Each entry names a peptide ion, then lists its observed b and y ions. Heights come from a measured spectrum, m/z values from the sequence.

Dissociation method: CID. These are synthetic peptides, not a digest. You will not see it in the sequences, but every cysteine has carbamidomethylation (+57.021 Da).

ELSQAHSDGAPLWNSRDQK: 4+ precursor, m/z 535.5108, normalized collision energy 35
• 243.134(7) <b2>
• 275.171(14) <y2>
• 317.169(4) <y5²⁺>
• 330.166(5) <b3>
• 349.517(3) <y8³⁺>
• 374.191(3) <y6²⁺>
• 381.868(190) <y9³⁺>
• 390.198(1) <y3>
• 405.547(8) <y10³⁺>
• 424.555(5) <y11³⁺>
• 458.225(14) <b4>
• 467.230(10) <y7²⁺>
• 491.908(14) <y13³⁺>
• 523.773(58) <y8²⁺>
• 529.262(40) <b5>
• 546.299(3) <y4>
• 547.249(2) <b11²⁺>
• 561.273(999) <y15³⁺>
• 572.299(324) <y9²⁺>
• 603.791(202) <b12²⁺>
• 603.959(202) <y16³⁺>
• 607.817(10) <y10²⁺>
• 622.291(18) <b17³⁺>
• 632.970(293) <y17³⁺>
• 633.331(293) <y5>
• 636.328(52) <y11²⁺>
• 666.321(7) <b6>
• 670.664(7) <y18³⁺>
• 693.842(29) <y12²⁺>
• 747.374(3) <y6>
• 753.852(7) <b14²⁺>
• 797.368(1) <b15²⁺>
• 841.406(11) <y15²⁺>
• 868.380(2) <b8>
• 905.435(2) <y16²⁺>
• 996.438(2) <b10>
• 1046.538(1) <y8>
• 1206.575(1) <b12>

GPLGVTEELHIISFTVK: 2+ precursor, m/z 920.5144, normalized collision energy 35
• 268.166(11) <b3>
• 325.187(24) <b4>
• 347.229(103) <y3>
• 424.255(122) <b5>
• 494.297(404) <y4>
• 517.269(18) <b10²⁺>
• 525.303(58) <b6>
• 581.329(597) <y5>
• 630.353(36) <b12²⁺>
• 654.346(59) <b7>
• 658.366(64) <y11²⁺>
• 673.869(36) <b13²⁺>
• 694.413(615) <y6>
• 708.890(238) <y12²⁺>
• 747.404(52) <b14²⁺>
• 758.424(66) <y13²⁺>
• 783.388(146) <b8>
• 786.935(813) <y14²⁺>
• 807.497(516) <y7>
• 843.477(173) <y15²⁺>
• 847.462(75) <b16²⁺>
• 896.472(269) <b9>
• 944.556(879) <y8>
• 1033.531(346) <b10>
• 1057.641(560) <y9>
• 1146.615(613) <b11>
• 1186.683(485) <y10>
• 1259.699(759) <b12>
• 1315.726(346) <y11>
• 1346.731(407) <b13>
• 1416.773(999) <y12>
• 1493.800(126) <b14>
• 1515.842(82) <y13>
• 1572.863(113) <y14>
• 1594.848(29) <b15>
• 1685.947(24) <y15>
• 1693.916(55) <b16>

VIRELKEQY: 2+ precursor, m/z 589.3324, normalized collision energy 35
• 182.081(24) <y1>
• 213.160(5) <b2>
• 249.655(1) <b4²⁺>
• 284.142(1) <y4²⁺>
• 306.197(5) <b5²⁺>
• 310.140(109) <y2>
• 369.261(43) <b3>
• 370.245(16) <b6²⁺>
• 405.206(3) <y6²⁺>
• 434.766(114) <b7²⁺>
• 439.182(6) <y3>
• 483.256(13) <y7²⁺>
• 498.303(34) <b4>
• 498.795(999) <b8²⁺>
• 539.798(9) <y8²⁺>
• 567.277(47) <y4>
• 611.388(63) <b5>
• 680.361(10) <y5>
• 739.482(94) <b6>
• 809.404(2) <y6>
• 868.525(412) <b7>
• 965.505(9) <y7>
• 996.584(42) <b8>
• 1078.589(1) <y8>

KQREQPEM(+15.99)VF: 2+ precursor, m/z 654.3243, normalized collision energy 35
• 265.155(17) <y2>
• 335.685(2) <b5²⁺>
• 412.190(70) <y3>
• 413.262(50) <b3>
• 448.733(53) <b7²⁺>
• 522.251(439) <b8²⁺>
• 526.247(110) <y8²⁺>
• 541.233(24) <y4>
• 542.305(128) <b4>
• 571.785(999) <b9²⁺>
• 590.277(61) <y9²⁺>
• 638.285(406) <y5>
• 670.363(536) <b5>
• 766.344(28) <y6>
• 767.416(30) <b6>
• 896.458(182) <b7>
• 1043.494(44) <b8>
• 1051.488(63) <y8>
• 1179.546(75) <y9>

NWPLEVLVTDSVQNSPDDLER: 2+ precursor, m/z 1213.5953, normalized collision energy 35
• 417.246(180) <y3>
• 511.266(58) <b4>
• 630.297(64) <y11²⁺>
• 640.309(92) <b5>
• 647.299(21) <y5>
• 739.377(178) <b6>
• 744.352(863) <y6>
• 831.384(609) <y7>
• 844.410(74) <y15²⁺>
• 852.461(285) <b7>
• 945.427(536) <y8>
• 951.530(593) <b8>
• 1015.008(256) <y18²⁺>
• 1052.578(255) <b9>
• 1063.534(768) <y19²⁺>
• 1073.486(851) <y9>
• 1156.574(259) <y20²⁺>
• 1167.604(490) <b10>
• 1172.554(390) <y10>
• 1254.636(16) <b11>
• 1259.586(560) <y11>
• 1353.705(60) <b12>
• 1374.613(496) <y12>
• 1475.661(999) <y13>
• 1481.763(146) <b13>
• 1574.729(517) <y14>
• 1595.806(115) <b14>
• 1682.838(372) <b15>
• 1687.813(482) <y15>
• 1779.891(33) <b16>
• 1786.882(82) <y16>
• 1894.918(18) <b17>
• 1915.924(72) <y17>

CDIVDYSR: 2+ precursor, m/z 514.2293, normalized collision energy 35
• 175.119(22) <y1>
• 262.151(71) <y2>
• 276.065(366) <b2>
• 320.158(4) <y5²⁺>
• 376.701(14) <y6²⁺>
• 389.149(685) <b3>
• 425.214(262) <y3>
• 488.217(216) <b4>
• 540.241(654) <y4>
• 603.244(120) <b5>
• 639.310(999) <y5>
• 752.394(497) <y6>
• 766.308(30) <b6>
• 853.340(12) <b7>
• 867.421(31) <y7>

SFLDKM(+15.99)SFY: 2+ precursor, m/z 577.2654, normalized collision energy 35
• 182.081(290) <y1>
• 235.108(314) <b2>
• 296.160(6) <b5²⁺>
• 329.150(119) <y2>
• 346.160(6) <y5²⁺>
• 348.192(107) <b3>
• 369.678(6) <b6²⁺>
• 403.673(1) <y6²⁺>
• 413.194(18) <b7²⁺>
• 416.182(35) <y3>
• 460.215(436) <y7²⁺>
• 463.219(194) <b4>
• 486.728(436) <b8²⁺>
• 533.749(46) <y8²⁺>
• 563.217(64) <y4>
• 591.314(29) <b5>
• 691.312(125) <y5>
• 738.349(102) <b6>
• 806.339(411) <y6>
• 825.381(188) <b7>
• 919.423(676) <y7>
• 972.450(999) <b8>
• 1066.491(2) <y8>

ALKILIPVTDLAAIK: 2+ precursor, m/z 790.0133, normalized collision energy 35
• 260.197(4) <y2>
• 313.223(25) <b3>
• 331.234(5) <y3>
• 366.219(3) <y7²⁺>
• 375.268(3) <b7²⁺>
• 402.271(4) <y4>
• 426.307(130) <b4>
• 464.279(2) <y9²⁺>
• 475.326(2) <b9²⁺>
• 515.355(24) <y5>
• 520.821(1) <y10²⁺>
• 539.392(167) <b5>
• 577.363(3) <y11²⁺>
• 589.381(5) <b11²⁺>
• 630.382(15) <y6>
• 652.476(578) <b6>
• 660.419(5) <b13²⁺>
• 697.953(58) <y13²⁺>
• 716.961(6) <b14²⁺>
• 731.430(17) <y7>
• 749.528(20) <b7>
• 754.495(10) <y14²⁺>
• 830.498(17) <y8>
• 848.597(10) <b8>
• 927.551(999) <y9>
• 949.644(11) <b9>
• 1040.635(294) <y10>
• 1064.671(17) <b10>
• 1153.719(277) <y11>
• 1177.755(4) <b11>
• 1248.793(14) <b12>
• 1266.803(154) <y12>
• 1319.830(9) <b13>
• 1394.898(3) <y13>
• 1432.914(12) <b14>

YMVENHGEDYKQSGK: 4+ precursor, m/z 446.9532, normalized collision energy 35
• 146.087(1) <y3²⁺>
• 147.113(5) <y1>
• 183.111(1) <y5³⁺>
• 204.134(2) <y2>
• 210.116(2) <y4²⁺>
• 237.466(1) <y6³⁺>
• 274.164(2) <y5²⁺>
• 291.166(3) <y3>
• 295.111(85) <b2>
• 355.695(507) <y6²⁺>
• 383.516(5) <y10³⁺>
• 387.666(8) <b6²⁺>
• 394.180(10) <b3>
• 413.209(5) <y7²⁺>
• 416.176(4) <b7²⁺>
• 419.225(20) <y4>
• 421.530(49) <y11³⁺>
• 464.544(32) <y12³⁺>
• 477.730(3) <y8²⁺>
• 497.567(999) <y13³⁺>
• 506.241(21) <y9²⁺>
• 523.222(7) <b4>
• 538.211(234) <b9²⁺>
• 541.247(275) <y14³⁺>
• 546.900(13) <b14³⁺>
• 547.320(13) <y5>
• 574.770(4) <y10²⁺>
• 631.792(25) <y11²⁺>
• 637.265(1) <b5>
• 683.790(2) <b11²⁺>
• 696.313(24) <y12²⁺>
• 710.383(1) <y6>
• 745.847(11) <y13²⁺>
• 747.820(3) <b12²⁺>
• 774.324(1) <b6>
• 791.336(1) <b13²⁺>
• 819.846(1) <b14²⁺>
• 825.410(1) <y7>
• 831.345(1) <b7>
• 960.388(1) <b8>
• 1011.474(1) <y9>
• 1075.415(2) <b9>
• 1238.478(1) <b10>

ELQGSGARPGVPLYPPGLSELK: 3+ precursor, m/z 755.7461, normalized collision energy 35
• 243.134(10) <b2>
• 260.197(17) <y2>
• 295.181(1) <y5²⁺>
• 323.692(1) <y6²⁺>
• 371.193(28) <b3>
• 372.219(20) <y7²⁺>
• 389.239(2) <y3>
• 400.206(5) <b8²⁺>
• 420.745(373) <y8²⁺>
• 428.214(7) <b4>
• 448.733(2) <b9²⁺>
• 476.271(9) <y4>
• 477.244(2) <b10²⁺>
• 502.277(56) <y9²⁺>
• 515.246(19) <b5>
• 526.778(163) <b11²⁺>
• 558.819(3) <y10²⁺>
• 572.267(5) <b6>
• 575.304(32) <b12²⁺>
• 589.356(2) <y5>
• 607.345(593) <y11²⁺>
• 643.305(11) <b7>
• 646.377(14) <y6>
• 656.879(18) <y12²⁺>
• 685.390(1) <y13²⁺>
• 743.430(157) <y7>
• 799.406(98) <b8>
• 810.431(13) <b16²⁺>
• 811.967(49) <y15²⁺>
• 838.941(1) <b17²⁺>
• 840.483(999) <y8>
• 895.483(6) <b18²⁺>
• 953.480(4) <b10>
• 1003.521(275) <b20²⁺>
• 1003.546(275) <y9>
• 1052.548(271) <b11>
• 1068.594(2) <y21²⁺>
• 1116.630(25) <y10>
• 1149.601(1) <b12>
• 1213.683(196) <y11>
• 1262.685(22) <b13>
• 1312.751(1) <y12>
• 1369.773(1) <y13>
• 1425.749(46) <b14>
• 1466.825(4) <y14>